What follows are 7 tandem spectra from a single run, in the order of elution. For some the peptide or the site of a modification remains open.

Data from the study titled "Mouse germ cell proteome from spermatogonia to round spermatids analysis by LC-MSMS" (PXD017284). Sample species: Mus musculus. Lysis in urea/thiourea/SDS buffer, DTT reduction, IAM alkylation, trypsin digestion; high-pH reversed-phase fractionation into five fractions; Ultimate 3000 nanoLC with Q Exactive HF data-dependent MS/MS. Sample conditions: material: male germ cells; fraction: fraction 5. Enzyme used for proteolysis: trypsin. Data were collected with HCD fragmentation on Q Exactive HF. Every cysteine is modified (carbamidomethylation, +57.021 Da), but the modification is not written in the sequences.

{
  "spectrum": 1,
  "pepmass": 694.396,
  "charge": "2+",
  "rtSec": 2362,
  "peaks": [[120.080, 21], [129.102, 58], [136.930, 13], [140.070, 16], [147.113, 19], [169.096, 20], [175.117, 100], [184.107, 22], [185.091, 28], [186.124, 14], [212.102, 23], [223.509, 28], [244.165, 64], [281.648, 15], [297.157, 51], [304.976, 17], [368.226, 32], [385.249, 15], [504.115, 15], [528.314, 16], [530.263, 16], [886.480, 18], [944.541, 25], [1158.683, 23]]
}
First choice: unassigned

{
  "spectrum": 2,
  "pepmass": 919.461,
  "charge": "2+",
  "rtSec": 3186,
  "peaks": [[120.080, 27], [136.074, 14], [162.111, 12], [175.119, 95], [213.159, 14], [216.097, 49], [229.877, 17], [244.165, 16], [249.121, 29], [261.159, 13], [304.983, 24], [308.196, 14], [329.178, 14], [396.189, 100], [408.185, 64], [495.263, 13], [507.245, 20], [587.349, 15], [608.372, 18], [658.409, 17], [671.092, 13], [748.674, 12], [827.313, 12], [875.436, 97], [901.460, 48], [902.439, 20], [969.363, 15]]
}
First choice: not identified

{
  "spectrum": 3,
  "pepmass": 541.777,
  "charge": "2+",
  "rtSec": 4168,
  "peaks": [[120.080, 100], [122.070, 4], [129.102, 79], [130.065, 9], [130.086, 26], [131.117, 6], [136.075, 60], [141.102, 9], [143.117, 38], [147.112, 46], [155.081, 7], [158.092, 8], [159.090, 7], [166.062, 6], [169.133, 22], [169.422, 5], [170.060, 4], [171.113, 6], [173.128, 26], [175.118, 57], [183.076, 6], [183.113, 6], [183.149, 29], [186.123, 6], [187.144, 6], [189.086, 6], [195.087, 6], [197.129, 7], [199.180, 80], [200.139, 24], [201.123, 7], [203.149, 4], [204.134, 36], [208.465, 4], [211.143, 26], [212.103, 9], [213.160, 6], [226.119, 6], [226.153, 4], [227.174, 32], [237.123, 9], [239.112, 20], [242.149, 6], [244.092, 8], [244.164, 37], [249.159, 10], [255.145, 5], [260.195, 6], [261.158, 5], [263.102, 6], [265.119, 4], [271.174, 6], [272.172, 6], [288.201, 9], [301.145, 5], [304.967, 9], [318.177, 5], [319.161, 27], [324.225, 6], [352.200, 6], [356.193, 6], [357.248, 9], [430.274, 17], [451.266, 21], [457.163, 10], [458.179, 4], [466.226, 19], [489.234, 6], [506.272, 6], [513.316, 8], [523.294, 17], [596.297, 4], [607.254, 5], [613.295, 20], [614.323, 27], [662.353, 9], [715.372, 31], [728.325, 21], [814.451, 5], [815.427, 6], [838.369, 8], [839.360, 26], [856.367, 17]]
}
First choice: no reliable match

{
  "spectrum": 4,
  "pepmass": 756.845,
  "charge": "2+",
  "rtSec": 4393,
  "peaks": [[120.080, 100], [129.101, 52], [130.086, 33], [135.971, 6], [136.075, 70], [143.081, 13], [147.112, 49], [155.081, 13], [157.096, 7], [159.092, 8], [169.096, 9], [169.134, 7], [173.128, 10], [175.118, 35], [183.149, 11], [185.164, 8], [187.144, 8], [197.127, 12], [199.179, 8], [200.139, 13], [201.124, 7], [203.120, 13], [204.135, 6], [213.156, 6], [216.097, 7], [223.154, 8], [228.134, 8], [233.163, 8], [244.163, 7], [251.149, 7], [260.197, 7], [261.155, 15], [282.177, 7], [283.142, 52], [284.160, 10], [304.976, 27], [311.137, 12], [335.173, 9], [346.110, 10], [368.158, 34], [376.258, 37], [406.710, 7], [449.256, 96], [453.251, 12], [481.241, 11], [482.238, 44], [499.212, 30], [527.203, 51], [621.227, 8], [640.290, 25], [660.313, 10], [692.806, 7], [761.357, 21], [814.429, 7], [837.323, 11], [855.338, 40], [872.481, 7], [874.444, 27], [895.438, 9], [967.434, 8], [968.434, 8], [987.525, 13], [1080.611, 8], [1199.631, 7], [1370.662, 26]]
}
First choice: unassigned

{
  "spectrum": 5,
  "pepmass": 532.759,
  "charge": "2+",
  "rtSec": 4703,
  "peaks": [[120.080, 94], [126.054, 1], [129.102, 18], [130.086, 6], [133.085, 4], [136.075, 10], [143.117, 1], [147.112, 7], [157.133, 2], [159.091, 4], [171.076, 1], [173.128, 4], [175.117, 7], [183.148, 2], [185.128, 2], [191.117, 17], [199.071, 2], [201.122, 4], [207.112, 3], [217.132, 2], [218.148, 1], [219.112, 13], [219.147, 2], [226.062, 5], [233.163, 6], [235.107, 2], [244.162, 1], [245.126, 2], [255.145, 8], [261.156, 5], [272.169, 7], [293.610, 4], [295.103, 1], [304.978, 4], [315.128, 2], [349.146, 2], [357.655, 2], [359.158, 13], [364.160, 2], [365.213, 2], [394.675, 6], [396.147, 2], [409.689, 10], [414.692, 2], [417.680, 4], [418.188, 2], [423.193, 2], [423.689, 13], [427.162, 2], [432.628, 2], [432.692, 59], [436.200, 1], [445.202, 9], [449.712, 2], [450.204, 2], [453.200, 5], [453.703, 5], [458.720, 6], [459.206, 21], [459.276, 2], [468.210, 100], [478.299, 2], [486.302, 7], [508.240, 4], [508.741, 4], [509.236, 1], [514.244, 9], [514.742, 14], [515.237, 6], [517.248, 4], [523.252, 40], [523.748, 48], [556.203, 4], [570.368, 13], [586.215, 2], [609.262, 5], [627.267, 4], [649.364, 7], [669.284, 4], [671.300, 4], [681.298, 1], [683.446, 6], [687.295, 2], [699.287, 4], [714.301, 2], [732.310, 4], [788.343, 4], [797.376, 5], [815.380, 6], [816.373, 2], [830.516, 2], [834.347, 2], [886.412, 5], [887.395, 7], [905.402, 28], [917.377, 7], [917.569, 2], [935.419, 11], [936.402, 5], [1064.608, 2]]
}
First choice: no peptide assigned

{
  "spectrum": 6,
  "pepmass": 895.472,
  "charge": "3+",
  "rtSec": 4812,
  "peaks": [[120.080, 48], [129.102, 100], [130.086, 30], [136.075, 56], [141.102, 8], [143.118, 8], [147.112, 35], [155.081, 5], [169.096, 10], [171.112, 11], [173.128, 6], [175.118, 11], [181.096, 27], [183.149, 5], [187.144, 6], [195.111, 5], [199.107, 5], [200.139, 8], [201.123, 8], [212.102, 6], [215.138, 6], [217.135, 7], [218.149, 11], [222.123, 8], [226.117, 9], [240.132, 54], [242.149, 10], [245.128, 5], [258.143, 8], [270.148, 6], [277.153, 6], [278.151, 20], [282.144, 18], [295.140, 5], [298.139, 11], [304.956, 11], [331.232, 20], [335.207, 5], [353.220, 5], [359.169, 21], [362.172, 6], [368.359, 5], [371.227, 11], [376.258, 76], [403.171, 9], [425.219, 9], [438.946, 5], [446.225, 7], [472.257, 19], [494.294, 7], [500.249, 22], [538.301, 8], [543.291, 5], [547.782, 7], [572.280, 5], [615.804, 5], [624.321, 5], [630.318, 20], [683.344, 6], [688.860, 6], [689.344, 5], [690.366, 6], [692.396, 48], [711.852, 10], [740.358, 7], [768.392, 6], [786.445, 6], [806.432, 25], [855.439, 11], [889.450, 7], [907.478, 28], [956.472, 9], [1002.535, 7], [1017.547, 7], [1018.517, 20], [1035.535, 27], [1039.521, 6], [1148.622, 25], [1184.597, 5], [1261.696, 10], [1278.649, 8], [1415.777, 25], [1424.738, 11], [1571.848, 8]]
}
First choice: no reliable match

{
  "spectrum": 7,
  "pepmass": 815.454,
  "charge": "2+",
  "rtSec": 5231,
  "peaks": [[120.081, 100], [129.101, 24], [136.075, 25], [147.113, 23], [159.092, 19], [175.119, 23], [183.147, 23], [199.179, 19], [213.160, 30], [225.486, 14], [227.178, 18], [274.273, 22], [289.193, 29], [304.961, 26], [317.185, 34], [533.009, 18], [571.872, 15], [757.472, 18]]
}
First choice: unknown